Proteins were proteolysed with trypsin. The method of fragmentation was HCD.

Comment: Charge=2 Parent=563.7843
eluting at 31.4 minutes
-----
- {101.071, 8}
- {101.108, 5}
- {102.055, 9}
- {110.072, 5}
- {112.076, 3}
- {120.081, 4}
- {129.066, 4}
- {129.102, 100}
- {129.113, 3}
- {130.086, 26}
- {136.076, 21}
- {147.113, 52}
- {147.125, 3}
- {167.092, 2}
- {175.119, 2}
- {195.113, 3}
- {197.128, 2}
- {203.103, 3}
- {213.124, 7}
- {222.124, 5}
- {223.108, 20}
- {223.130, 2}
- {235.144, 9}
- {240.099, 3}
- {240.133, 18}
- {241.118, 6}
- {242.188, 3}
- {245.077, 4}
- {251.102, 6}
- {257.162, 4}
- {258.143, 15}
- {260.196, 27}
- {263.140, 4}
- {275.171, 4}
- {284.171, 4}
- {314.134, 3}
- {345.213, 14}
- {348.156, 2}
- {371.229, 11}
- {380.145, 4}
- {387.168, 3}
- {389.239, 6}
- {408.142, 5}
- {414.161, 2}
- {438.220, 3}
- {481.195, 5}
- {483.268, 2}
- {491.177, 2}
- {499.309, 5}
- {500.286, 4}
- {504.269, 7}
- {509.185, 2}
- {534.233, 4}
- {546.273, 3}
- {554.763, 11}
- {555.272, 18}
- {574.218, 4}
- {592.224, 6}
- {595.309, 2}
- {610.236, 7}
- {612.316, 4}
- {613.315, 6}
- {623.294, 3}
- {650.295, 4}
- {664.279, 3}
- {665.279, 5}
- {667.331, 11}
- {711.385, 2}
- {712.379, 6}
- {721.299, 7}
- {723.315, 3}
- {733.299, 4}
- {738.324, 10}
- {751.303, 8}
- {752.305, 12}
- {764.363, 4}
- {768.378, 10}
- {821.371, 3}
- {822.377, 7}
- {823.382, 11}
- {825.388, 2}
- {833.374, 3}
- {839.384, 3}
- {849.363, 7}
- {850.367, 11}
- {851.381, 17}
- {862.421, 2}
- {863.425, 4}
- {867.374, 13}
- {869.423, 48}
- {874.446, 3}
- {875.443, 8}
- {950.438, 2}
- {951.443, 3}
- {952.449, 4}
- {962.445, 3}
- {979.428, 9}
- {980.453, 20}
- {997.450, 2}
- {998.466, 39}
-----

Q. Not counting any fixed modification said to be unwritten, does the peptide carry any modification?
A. None.

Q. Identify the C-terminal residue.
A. Lysine, K.

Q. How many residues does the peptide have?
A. 9 residues long.

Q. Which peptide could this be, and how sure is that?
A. KETTYDEIK (0.99)

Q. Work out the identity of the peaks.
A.
  101.11 a1
  102.06 imm(E)
  129.10 y1-H2O
  130.09 y1-NH3
  136.08 imm(Y)
  147.11 y1
  203.10 int TT
  240.13 b2-H2O
  241.12 b2-NH3
  242.19 y2-H2O
  245.08 int DE
  258.14 b2
  260.20 y2
  371.23 y3-H2O
  380.15 int TYD
  389.24 y3
  408.14 int YDE
  481.20 int TTYD
  504.27 y4
  509.19 int TYDE
  555.27 precursor-NH3²⁺
  595.31 a5
  623.29 b5
  650.30 y5-NH3
  667.33 y5
  721.30 b6-NH3
  738.32 b6
  768.38 y6
  849.36 b7-H2O
  867.37 b7
  869.42 y7
  962.45 b8-H2O
  980.45 b8
  998.47 y8

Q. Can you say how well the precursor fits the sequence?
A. The calculated value is m/z 563.7850, and the resulting error is -1.2 ppm.

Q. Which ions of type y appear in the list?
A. y1, y2, y3, y4, y5, y6, y7 and y8.

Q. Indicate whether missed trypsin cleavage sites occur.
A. Yes, 1; the enzyme did not cut after K1.

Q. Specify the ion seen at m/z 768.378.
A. The peak at m/z 768.378 is assigned to y6, which represents the last 6 residues (TYDEIK), charge 1+.